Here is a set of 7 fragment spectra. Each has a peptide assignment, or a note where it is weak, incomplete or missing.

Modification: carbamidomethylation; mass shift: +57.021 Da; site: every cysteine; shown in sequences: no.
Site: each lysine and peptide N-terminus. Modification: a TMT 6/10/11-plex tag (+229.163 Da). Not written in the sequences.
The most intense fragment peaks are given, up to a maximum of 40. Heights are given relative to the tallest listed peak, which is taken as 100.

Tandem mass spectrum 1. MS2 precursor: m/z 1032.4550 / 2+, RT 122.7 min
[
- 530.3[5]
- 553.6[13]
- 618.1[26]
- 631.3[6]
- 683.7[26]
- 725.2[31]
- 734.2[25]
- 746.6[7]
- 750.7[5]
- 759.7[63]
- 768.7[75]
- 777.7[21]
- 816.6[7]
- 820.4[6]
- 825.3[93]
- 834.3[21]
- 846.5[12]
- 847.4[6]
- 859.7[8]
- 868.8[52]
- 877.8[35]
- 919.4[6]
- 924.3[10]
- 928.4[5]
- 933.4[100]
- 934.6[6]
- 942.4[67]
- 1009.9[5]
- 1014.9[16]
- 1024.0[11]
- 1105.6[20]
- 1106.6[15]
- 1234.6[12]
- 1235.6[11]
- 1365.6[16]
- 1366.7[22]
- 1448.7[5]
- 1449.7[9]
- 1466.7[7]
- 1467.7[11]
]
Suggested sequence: YHTSQSGDEMTSLSEY 99%
Matched intensity: 30%
Neutral mass: 2062.895 Da
Annotated peaks:
[
- 530.3[5] b2
- 553.6[13] b8++
- 618.1[26] b9++
- 631.3[6] b3
- 683.7[26] ?
- 725.2[31] ?
- 734.2[25] ?
- 746.6[7] ?
- 750.7[5] ?
- 759.7[63] ?
- 768.7[75] ?
- 777.7[21] ?
- 816.6[7] ?
- 820.4[6] ?
- 825.3[93] ?
- 834.3[21] ?
- 846.5[12] b5
- 847.4[6] b5 isotope
- 859.7[8] ?
- 868.8[52] ?
- 877.8[35] ?
- 919.4[6] ?
- 924.3[10] ?
- 928.4[5] ?
- 933.4[100] b6
- 934.6[6] b6 isotope
- 942.4[67] ?
- 1009.9[5] ?
- 1014.9[16] ?
- 1024.0[11] ?
- 1105.6[20] b8
- 1106.6[15] b8 isotope
- 1234.6[12] b9
- 1235.6[11] b9 isotope
- 1365.6[16] b10
- 1366.7[22] ?
- 1448.7[5] b11-H2O
- 1449.7[9] b11-NH3
- 1466.7[7] b11
- 1467.7[11] ?
]

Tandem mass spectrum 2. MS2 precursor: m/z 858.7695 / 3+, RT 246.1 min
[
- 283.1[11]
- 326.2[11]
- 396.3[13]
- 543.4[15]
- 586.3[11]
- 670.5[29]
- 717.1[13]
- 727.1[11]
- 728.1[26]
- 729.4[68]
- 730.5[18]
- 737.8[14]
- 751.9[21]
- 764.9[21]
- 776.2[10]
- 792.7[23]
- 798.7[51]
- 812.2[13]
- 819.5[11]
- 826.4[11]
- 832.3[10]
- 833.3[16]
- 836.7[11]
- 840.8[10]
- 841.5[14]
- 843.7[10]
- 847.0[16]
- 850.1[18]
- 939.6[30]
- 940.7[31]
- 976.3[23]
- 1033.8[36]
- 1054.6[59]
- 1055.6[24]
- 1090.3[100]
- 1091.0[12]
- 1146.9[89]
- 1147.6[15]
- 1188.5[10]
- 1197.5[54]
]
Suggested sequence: TLVGEPLDPDQDLQEADILTY 90%
Matched intensity: 60%
Neutral mass: 2573.287 Da
Annotated peaks:
[
- 283.1[11] y2
- 326.2[11] ?
- 396.3[13] y3
- 543.4[15] b3
- 586.3[11] ?
- 670.5[29] ?
- 717.1[13] ?
- 727.1[11] ?
- 728.1[26] ?
- 729.4[68] b5
- 730.5[18] b5 isotope
- 737.8[14] ?
- 751.9[21] ?
- 764.9[21] ?
- 776.2[10] ?
- 792.7[23] ?
- 798.7[51] ?
- 812.2[13] b13++
- 819.5[11] ?
- 826.4[11] b6
- 832.3[10] ?
- 833.3[16] ?
- 836.7[11] ?
- 840.8[10] ?
- 841.5[14] ?
- 843.7[10] ?
- 847.0[16] ?
- 850.1[18] ?
- 939.6[30] b7
- 940.7[31] b15++
- 976.3[23] b16++
- 1033.8[36] b17++
- 1054.6[59] b8
- 1055.6[24] b8 isotope
- 1090.3[100] b18++
- 1091.0[12] ?
- 1146.9[89] b19++
- 1147.6[15] ?
- 1188.5[10] ?
- 1197.5[54] b20++
]

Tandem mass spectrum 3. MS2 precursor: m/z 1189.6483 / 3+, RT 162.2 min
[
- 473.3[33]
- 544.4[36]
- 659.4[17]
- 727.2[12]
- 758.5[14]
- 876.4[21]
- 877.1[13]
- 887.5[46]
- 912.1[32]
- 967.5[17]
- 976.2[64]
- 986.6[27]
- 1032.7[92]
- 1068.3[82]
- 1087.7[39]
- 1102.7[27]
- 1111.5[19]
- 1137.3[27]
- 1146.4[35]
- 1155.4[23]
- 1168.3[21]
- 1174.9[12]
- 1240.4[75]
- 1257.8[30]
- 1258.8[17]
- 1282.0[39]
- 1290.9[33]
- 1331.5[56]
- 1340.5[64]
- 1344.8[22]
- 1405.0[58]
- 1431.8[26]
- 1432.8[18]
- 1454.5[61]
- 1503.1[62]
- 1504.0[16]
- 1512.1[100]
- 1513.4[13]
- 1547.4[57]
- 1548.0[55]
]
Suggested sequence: KNHEEEVQGLEAQIASSGLTVEVDAPK with an M+1 precursor 99%
Matched intensity: 87%
Neutral mass: 3565.923 Da (M+1 peak)
Annotated peaks:
[
- 473.3[33] y2
- 544.4[36] y3
- 659.4[17] y4
- 727.2[12] b8++
- 758.5[14] y5
- 876.4[21] b11++
- 877.1[13] ?
- 887.5[46] y6
- 912.1[32] b12++
- 967.5[17] ?
- 976.2[64] b13++
- 986.6[27] y7
- 1032.7[92] b14++
- 1068.3[82] b15++
- 1087.7[39] y8
- 1102.7[27] b16-H2O++
- 1111.5[19] b16++
- 1137.3[27] ?
- 1146.4[35] b17-H2O++
- 1155.4[23] b17++
- 1168.3[21] ?
- 1174.9[12] b18-H2O++
- 1240.4[75] b19++
- 1257.8[30] y10
- 1258.8[17] y10 isotope
- 1282.0[39] ?
- 1290.9[33] b20++
- 1331.5[56] b21-H2O++
- 1340.5[64] b21++
- 1344.8[22] y11
- 1405.0[58] b22++
- 1431.8[26] y12
- 1432.8[18] y12 isotope
- 1454.5[61] b23++
- 1503.1[62] b24-H2O++ or y13
- 1504.0[16] ?
- 1512.1[100] b24++
- 1513.4[13] ?
- 1547.4[57] b25++
- 1548.0[55] ?
]

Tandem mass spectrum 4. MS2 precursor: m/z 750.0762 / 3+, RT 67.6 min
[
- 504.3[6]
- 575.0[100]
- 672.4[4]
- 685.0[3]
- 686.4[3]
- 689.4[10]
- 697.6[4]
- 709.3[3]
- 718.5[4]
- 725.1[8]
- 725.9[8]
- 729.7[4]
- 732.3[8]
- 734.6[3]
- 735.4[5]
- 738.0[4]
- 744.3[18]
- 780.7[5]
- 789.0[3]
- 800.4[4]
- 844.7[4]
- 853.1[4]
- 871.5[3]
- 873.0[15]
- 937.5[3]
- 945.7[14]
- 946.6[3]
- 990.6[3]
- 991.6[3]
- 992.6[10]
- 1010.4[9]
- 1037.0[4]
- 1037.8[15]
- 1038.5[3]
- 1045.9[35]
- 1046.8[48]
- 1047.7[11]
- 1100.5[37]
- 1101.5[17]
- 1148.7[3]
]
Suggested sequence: Q[+0.9840]GQQQAGGDGKTEQK 45%; else QGQ[+0.9840]QQAGGDGKTEQK 30%; else QGQQ[+0.9840]QAGGDGKTEQK 20%
Too few site-determining ions to place the modification firmly.
Neutral mass: 2247.207 Da
Annotated peaks under the best match:
[
- 504.3[6] y2
- 575.0[100] y6++
- 672.4[4] b4
- 685.0[3] ?
- 686.4[3] ?
- 689.4[10] y9++
- 697.6[4] ?
- 709.3[3] ?
- 718.5[4] ?
- 725.1[8] y10++
- 725.9[8] ?
- 729.7[4] ?
- 732.3[8] ?
- 734.6[3] y4
- 735.4[5] ?
- 738.0[4] ?
- 744.3[18] prec-H2O+++
- 780.7[5] ?
- 789.0[3] y11++
- 800.4[4] b5
- 844.7[4] ?
- 853.1[4] y12++
- 871.5[3] b6
- 873.0[15] b13++
- 937.5[3] ?
- 945.7[14] y14++
- 946.6[3] ?
- 990.6[3] ?
- 991.6[3] ?
- 992.6[10] ?
- 1010.4[9] ?
- 1037.0[4] ?
- 1037.8[15] ?
- 1038.5[3] ?
- 1045.9[35] ?
- 1046.8[48] ?
- 1047.7[11] ?
- 1100.5[37] b9
- 1101.5[17] b9 isotope
- 1148.7[3] y6
]

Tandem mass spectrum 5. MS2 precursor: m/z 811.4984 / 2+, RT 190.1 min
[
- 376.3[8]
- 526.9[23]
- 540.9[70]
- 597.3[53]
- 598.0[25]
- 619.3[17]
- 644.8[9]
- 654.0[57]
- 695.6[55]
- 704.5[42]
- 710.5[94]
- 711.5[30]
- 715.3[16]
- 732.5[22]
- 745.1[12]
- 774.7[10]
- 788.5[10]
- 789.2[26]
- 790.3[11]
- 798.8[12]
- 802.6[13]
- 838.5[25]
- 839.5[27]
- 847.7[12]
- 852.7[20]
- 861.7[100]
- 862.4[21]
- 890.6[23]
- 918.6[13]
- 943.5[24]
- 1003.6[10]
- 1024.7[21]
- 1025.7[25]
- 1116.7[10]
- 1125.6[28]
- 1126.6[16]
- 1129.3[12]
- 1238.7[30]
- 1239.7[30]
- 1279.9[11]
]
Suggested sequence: LYLITGNLEK 90%
Matched intensity: 13%
Neutral mass: 1620.982 Da
Annotated peaks:
[
- 376.3[8] y1
- 526.9[23] ?
- 540.9[70] ?
- 597.3[53] ?
- 598.0[25] ?
- 619.3[17] b3
- 644.8[9] ?
- 654.0[57] ?
- 695.6[55] ?
- 704.5[42] a4
- 710.5[94] ?
- 711.5[30] ?
- 715.3[16] ?
- 732.5[22] y4 or b4
- 745.1[12] ?
- 774.7[10] ?
- 788.5[10] ?
- 789.2[26] ?
- 790.3[11] ?
- 798.8[12] ?
- 802.6[13] prec-H2O++
- 838.5[25] ?
- 839.5[27] ?
- 847.7[12] ?
- 852.7[20] ?
- 861.7[100] ?
- 862.4[21] ?
- 890.6[23] b6 or y6
- 918.6[13] ?
- 943.5[24] ?
- 1003.6[10] y7
- 1024.7[21] ?
- 1025.7[25] ?
- 1116.7[10] y8
- 1125.6[28] ?
- 1126.6[16] ?
- 1129.3[12] ?
- 1238.7[30] ?
- 1239.7[30] ?
- 1279.9[11] ?
]

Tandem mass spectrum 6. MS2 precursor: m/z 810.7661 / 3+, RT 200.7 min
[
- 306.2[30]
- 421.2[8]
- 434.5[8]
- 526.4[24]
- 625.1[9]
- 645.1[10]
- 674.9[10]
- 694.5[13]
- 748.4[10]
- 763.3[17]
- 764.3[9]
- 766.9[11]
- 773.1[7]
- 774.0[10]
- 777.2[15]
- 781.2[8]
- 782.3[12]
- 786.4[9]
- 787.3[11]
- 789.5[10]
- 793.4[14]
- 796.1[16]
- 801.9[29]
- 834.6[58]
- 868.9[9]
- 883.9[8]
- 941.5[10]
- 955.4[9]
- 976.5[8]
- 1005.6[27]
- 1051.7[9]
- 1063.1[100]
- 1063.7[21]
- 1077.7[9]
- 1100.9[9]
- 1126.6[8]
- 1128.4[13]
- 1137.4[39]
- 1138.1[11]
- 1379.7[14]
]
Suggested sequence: GFFIKPTVFGN[+0.9840]VQDDMR 98%
Matched intensity: 54%
Neutral mass: 2429.276 Da
Annotated peaks:
[
- 306.2[30] y2
- 421.2[8] y3
- 434.5[8] b2
- 526.4[24] b5++
- 625.1[9] ?
- 645.1[10] ?
- 674.9[10] b8++
- 694.5[13] b4
- 748.4[10] b9++
- 763.3[17] y6
- 764.3[9] y6 isotope
- 766.9[11] ?
- 773.1[7] ?
- 774.0[10] ?
- 777.2[15] b10++
- 781.2[8] ?
- 782.3[12] ?
- 786.4[9] ?
- 787.3[11] ?
- 789.5[10] ?
- 793.4[14] ?
- 796.1[16] ?
- 801.9[29] ?
- 834.6[58] b11++
- 868.9[9] y13++
- 883.9[8] ?
- 941.5[10] ?
- 955.4[9] ?
- 976.5[8] ?
- 1005.6[27] b14++
- 1051.7[9] b5
- 1063.1[100] b15++
- 1063.7[21] ?
- 1077.7[9] ?
- 1100.9[9] ?
- 1126.6[8] ?
- 1128.4[13] ?
- 1137.4[39] ?
- 1138.1[11] ?
- 1379.7[14] y12
]

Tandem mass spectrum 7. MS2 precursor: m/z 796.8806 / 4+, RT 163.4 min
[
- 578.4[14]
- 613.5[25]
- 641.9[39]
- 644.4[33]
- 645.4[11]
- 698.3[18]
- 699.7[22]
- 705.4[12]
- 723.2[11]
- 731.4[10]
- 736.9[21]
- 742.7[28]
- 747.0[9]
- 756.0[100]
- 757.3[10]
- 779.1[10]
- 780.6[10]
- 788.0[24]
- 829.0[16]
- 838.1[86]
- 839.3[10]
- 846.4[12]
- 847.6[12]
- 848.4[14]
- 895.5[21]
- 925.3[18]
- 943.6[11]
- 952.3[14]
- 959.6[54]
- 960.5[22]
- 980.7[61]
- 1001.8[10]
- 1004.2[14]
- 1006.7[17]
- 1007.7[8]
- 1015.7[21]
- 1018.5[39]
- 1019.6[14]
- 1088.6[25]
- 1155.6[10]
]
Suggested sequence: WEVISDEHGIDPTGTYHGDSDLQLDR 99%
Matched intensity: 66%
Neutral mass: 3183.493 Da
Annotated peaks:
[
- 578.4[14] y10++
- 613.5[25] b8++
- 641.9[39] b9++
- 644.4[33] y5 or b3
- 645.4[11] ?
- 698.3[18] ?
- 699.7[22] ?
- 705.4[12] ?
- 723.2[11] ?
- 731.4[10] ?
- 736.9[21] ?
- 742.7[28] ?
- 747.0[9] ?
- 756.0[100] b11++
- 757.3[10] ?
- 779.1[10] ?
- 780.6[10] ?
- 788.0[24] ?
- 829.0[16] ?
- 838.1[86] y15++
- 839.3[10] ?
- 846.4[12] y7
- 847.6[12] ?
- 848.4[14] ?
- 895.5[21] y16++
- 925.3[18] ?
- 943.6[11] ?
- 952.3[14] y17++
- 959.6[54] b6
- 960.5[22] b6 isotope
- 980.7[61] y18++
- 1001.8[10] ?
- 1004.2[14] ?
- 1006.7[17] b16-H2O++
- 1007.7[8] ?
- 1015.7[21] b16++
- 1018.5[39] y9
- 1019.6[14] y9 isotope
- 1088.6[25] b7
- 1155.6[10] y10
]

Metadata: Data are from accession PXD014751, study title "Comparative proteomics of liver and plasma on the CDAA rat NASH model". Organism of origin: Rattus norvegicus. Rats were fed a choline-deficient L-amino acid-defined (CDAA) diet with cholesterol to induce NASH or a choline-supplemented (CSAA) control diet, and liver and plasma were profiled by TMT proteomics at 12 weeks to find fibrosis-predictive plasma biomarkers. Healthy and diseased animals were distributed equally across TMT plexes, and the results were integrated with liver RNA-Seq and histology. The peptides result from digestion with trypsin. Fragmentation by CID; spectra measured on Orbitrap Fusion Lumos. The fragment scans are low resolution (about ±0.5 m/z).